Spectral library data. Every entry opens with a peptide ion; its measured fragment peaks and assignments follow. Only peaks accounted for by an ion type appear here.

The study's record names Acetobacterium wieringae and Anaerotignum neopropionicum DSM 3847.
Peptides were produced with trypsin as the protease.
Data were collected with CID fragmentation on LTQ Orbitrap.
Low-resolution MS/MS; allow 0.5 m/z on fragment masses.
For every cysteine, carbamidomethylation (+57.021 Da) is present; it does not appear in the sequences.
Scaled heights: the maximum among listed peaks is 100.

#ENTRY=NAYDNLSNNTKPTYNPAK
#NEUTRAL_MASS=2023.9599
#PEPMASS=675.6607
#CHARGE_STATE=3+
# mass/charge | Rel. Int. (%) | Annotation
920.5 | 100 | y16 2+
839.2 | 88 | y15 2+
668.1 | 21 | y12 2+
781.7 | 20 | y14 2+
790.4 | 14 | y7
614.2 | 8 | y16 3+
349.2 | 7 | b3
724.4 | 7 | y13 2+
956.2 | 5 | y17 2+
791.5 | 5 | y7 M+1
395.9 | 4 | y7 2+
624.4 | 4 | y11 2+
567.5 | 3 | y10 2+
618.2 | 3 | b11 2+
691.4 | 2 | b6
1107.5 | 2 | b10
END
How sure: almost certain, 99%

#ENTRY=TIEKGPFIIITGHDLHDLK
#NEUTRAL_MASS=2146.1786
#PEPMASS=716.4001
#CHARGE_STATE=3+
# mass/charge | Rel. Int. (%) | Annotation
944.8 | 100 | b17 2+
967.3 | 48 | y17 2+
902.8 | 26 | y16 2+
886.8 | 21 | b8 or b16 2+
630.3 | 18 | b17 3+
1000.9 | 18 | b18 2+
1035.5 | 16 | y9
934.6 | 10 | y8
810.2 | 10 | y14 2+
999.6 | 10 | b9
762.2 | 10 | b14 2+
695.6 | 9 | b13-H2O 2+
877.7 | 9 | y7
260.2 | 8 | y2
1148.5 | 7 | y10
625.3 | 7 | y5
575.1 | 6 | y10 2+
END
How sure: almost certain, 99%

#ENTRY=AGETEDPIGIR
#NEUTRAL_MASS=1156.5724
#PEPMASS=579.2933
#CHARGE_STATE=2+
# mass/charge | Rel. Int. (%) | Annotation
570.2 | 100 | prec-H2O 2+
670.5 | 25 | y6
799.4 | 19 | y7
555.5 | 18 | y5
258.3 | 14 | b3
345.4 | 12 | y3
900.5 | 11 | y8
535.0 | 10 | y10-H2O 2+
603.2 | 8 | b6
470.5 | 8 | b5-H2O
983.8 | 8 | b10
451.0 | 8 | y8 2+
785.4 | 6 | a8
END
How sure: almost certain, 99%

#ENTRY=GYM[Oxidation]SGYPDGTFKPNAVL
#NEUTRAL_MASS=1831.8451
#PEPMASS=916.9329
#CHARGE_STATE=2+
# mass/charge | Rel. Int. (%) | Annotation
1158.6 | 100 | y11
657.2 | 53 | b6-H2O
851.3 | 33 | b16 2+
842.4 | 30 | b16-H2O 2+
1027.4 | 29 | b10-H2O
675.2 | 28 | b6
1320.4 | 23 | b12
946.4 | 10 | y9
806.9 | 10 | y15 2+
1465.6 | 9 | y14
801.8 | 9 | b15 2+
513.3 | 9 | y5
1378.5 | 8 | y13
1140.5 | 7 | y11-H2O
641.5 | 7 | y6
1192.5 | 6 | b11
1174.3 | 6 | b11-H2O
928.5 | 5 | y9-H2O
788.5 | 5 | y7
887.2 | 4 | b8
END
How sure: almost certain, 99%